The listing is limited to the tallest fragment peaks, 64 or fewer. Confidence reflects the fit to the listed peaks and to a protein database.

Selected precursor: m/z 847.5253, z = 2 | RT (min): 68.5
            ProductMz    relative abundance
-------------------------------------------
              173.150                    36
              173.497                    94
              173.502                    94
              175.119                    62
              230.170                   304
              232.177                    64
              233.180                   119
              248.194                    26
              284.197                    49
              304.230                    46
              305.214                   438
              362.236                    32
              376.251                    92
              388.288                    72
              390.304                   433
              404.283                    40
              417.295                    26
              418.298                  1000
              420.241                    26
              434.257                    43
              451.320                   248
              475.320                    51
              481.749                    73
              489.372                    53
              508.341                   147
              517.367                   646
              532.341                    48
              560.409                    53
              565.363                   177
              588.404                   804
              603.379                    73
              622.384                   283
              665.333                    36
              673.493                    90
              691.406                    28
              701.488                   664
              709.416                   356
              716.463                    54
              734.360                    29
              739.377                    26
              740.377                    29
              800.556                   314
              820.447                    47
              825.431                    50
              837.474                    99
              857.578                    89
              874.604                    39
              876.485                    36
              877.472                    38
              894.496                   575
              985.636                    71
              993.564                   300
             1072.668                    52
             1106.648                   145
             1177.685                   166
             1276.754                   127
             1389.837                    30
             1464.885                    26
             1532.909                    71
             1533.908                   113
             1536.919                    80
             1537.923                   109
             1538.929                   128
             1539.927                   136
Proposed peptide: [TMTpro]-IVALVGQSGGGK[TMTpro] (99%)
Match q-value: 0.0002; Source protein: Mitochondrial potassium channel ATP-binding subunit (Abcb8, Q5RKI8); Protein positions: 484-495; Species: Rattus norvegicus; Precursor neutral mass: 1693.036 Da
Assignments: 418.298 b1; 588.404 b3; 701.488 b4; 517.367 b2; 894.496 y7; 305.214 intact tag; 390.304 a1; 709.416 y5; 800.556 b5; 993.564 y8; 622.384 y4; 451.320 y1; 565.363 y3; 1177.685 y10; 508.341 y2; 1106.648 y9; 1276.754 y11; 837.474 y6; 673.493 a4; 857.578 b6; 985.636 b7; 489.372 a2; 560.409 a3; 1072.668 b8; 284.197 int(VAL); 820.447 y6-NH3; 877.472 y7-NH3; 876.485 y7-H2O; 691.406 y5-H2O

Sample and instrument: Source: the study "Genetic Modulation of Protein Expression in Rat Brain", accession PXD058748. Sample species: Rattus norvegicus. The peptides result from digestion with trypsin. Acquisition: HCD on Orbitrap Fusion.